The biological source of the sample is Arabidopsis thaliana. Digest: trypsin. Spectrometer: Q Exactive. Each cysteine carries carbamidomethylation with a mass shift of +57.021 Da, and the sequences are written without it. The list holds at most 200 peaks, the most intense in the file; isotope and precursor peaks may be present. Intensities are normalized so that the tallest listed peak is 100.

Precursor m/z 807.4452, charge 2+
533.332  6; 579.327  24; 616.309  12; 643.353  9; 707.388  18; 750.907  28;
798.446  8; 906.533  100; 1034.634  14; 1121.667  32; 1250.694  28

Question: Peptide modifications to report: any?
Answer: No modifications to list.

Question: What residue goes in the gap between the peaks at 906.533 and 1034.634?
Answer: Gap 128.101: lysine (K), residue mass 128.095.

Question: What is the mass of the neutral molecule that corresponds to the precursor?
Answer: Using (m/z − 1.00728) × 2, the mass is 1612.876 Da.

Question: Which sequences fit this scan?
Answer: ISYESKPYITSVVK
ID confidence: 0.99

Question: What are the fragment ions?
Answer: 533.332 (y5) | 707.388 (y12^2+) | 750.907 (y13^2+) | 798.446 (parent-H2O^2+) | 906.533 (y8) | 1034.634 (y9) | 1121.667 (y10) | 1250.694 (y11)